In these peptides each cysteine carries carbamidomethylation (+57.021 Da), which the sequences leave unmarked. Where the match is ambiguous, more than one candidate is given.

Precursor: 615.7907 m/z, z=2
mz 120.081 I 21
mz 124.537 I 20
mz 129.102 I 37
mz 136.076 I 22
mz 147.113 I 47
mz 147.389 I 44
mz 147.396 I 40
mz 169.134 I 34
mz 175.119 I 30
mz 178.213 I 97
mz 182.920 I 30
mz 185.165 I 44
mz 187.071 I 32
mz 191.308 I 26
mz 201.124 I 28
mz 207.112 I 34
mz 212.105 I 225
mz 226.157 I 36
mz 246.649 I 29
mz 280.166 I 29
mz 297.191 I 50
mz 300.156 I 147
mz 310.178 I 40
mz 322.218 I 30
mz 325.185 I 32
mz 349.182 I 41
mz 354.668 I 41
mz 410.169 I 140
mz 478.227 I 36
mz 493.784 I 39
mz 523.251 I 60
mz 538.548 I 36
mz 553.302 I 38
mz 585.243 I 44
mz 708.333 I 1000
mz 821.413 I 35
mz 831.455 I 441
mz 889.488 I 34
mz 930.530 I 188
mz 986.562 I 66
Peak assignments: {"175.119": "y1", "349.182": "y3", "708.333": "y6", "354.668": "y6^2", "821.413": "y7", "410.169": "b4", "523.251": "b5", "325.185": "int(PNI)", "120.081": "imm(F)"}
Matches:
- (pyro)-QSPNIPFDSSR (0.90)
Mods: cyclisation to pyroglutamate on the N-terminus
Calculated monoisotopic mass: 1229.5677 Da
Bonds covered: 4 of 10
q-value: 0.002
From protein: Ribosomal RNA processing protein 1 homolog (LOC113502729, A0A7E5WHI2)
Residues: 650-660
Species: Trichoplusia ni
Observed mass: 1229.567 Da
Order not shown by the fragments: Q1-N4, P6-D8

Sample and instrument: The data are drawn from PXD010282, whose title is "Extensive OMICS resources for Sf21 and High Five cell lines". Species listed for the study: Spodoptera frugiperda and Trichoplusia ni. Sample conditions: strain: High Five; material: cells; extract: tryptic peptides, high pH reversed-phase prefractionated; method: MaxQuant Andromeda peak list, HCD FTMS. Cleaved with trypsin. Where isotope peaks gave a fragment's charge, it was converted to its singly charged m/z.